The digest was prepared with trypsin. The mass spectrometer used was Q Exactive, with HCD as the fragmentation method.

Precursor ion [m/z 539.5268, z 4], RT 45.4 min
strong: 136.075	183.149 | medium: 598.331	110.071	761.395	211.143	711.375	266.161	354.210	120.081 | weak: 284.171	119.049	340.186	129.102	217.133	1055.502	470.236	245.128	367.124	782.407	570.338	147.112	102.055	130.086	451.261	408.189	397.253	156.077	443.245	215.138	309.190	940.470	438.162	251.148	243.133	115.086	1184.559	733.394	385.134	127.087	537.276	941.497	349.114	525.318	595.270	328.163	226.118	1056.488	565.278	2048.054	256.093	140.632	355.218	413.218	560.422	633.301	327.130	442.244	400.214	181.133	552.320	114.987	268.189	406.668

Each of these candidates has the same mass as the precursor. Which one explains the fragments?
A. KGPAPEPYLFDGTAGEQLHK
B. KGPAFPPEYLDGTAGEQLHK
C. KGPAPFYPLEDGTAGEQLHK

The answer is KGPAPFYPLEDGTAGEQLHK, option C. How many b and y ions match? 10 for A, 11 for B and 13 for C.

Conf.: 0.99
Annotation:
immonium E: 102.055
immonium H: 110.071
immonium F: 120.081
y1-H2O: 129.102
y1-NH3: 130.086
immonium Y: 136.075
y1: 147.112
internal PL-CO: 183.149
internal PL: 211.143
internal LE-CO: 215.138
b5-H2O^2: 217.133
internal GPA: 226.118
internal LE: 243.133
internal PF: 245.128
internal LH: 251.148
y2-H2O: 266.161
y2: 284.171
internal PLE: 340.186
b4: 354.210
y3: 397.253
internal PFY: 408.189
internal PAPF: 413.218
b5: 451.261
y4: 525.318
a6: 570.338
b6: 598.331
y6: 711.375
a7: 733.394
b7: 761.395
y7: 782.407
y9: 940.470
y10: 1055.502
y11: 1184.559